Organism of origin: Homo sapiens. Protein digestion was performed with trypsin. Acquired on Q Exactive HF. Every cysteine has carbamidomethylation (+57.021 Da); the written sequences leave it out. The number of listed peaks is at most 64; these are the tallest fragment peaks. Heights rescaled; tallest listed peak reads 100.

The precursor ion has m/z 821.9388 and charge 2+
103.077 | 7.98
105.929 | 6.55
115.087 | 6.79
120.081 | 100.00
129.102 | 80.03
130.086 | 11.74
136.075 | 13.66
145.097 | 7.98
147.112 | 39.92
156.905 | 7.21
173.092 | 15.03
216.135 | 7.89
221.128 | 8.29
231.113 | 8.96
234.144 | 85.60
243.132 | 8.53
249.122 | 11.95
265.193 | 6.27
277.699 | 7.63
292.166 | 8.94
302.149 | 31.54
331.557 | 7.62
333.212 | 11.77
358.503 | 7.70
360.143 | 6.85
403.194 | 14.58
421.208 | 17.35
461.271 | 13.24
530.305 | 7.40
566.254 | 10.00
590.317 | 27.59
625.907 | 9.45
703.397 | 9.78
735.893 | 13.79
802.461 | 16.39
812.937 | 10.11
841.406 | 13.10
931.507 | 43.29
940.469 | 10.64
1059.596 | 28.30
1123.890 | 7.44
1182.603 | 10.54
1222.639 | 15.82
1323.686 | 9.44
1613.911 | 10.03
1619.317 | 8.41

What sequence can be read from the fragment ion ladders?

The neutral mass is 1641.863 Da for the 2+ precursor at m/z 821.9388.

Start at 19.018 (water plus a proton) and follow the y series from the C-terminus:
y1 147.112: +128.094 = K
y2 234.144: +87.032 = S
y3 333.212: +99.068 = V
y4 461.271: +128.059 = Q
y5 590.317: +129.046 = E
y6 703.397: +113.080 = L/I
y7 802.461: +99.064 = V
y8 931.507: +129.046 = E
y9 1059.596: +128.089 = K
Going from the last y ion to the whole peptide (MH+): 583.27 = a gap of unknown composition

b ions: N-terminus first, starting mass one proton (1.007):
b2 173.092: +172.085 = possibly A + T
b4 421.208: +248.116 = possibly F + T
b ion 841.406: +420.198 = a gap of unknown composition
b ion 940.469: +99.063 = V
b ion 1182.603: +242.134 = possibly E + L/I, or K + N

Joining the ladders at b 421.208 and y 1059.596: 163.07 = Y

What the steps support is {172.085}{248.116}YKEVLEQVSK; they leave the rest open. Each L may be isoleucine.

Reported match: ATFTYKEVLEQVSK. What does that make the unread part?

The gap of 172.085 is AT, calculated 172.085.
The gap of 248.116 is FT, calculated 248.116.
The whole peptide comes to 1641.861 Da, against 1641.863 measured.

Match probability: 99%
Marked peaks: 147.112 (y1), 234.144 (y2), 333.212 (y3), 461.271 (y4), 590.317 (y5), 703.397 (y6), 802.461 (y7), 931.507 (y8), 1059.596 (y9), 530.305 (y9++), 735.893 (y12++), 173.092 (b2), 421.208 (b4), 841.406 (b7), 940.469 (b8), 1182.603 (b10), 129.102 (y1-H2O), 130.086 (y1-NH3), 216.135 (y2-H2O), 302.149 (b3-H2O), 403.194 (b4-H2O), 566.254 (b5-H2O), 145.097 (a2), 292.166 (a3), 812.937 (precursor-H2O++), 221.128 (int(TF-CO)), 231.113 (int(TF-H2O)), 243.132 (int(LE)), 249.122 (int(TF)), 120.081 (imm. F), 136.075 (imm. Y)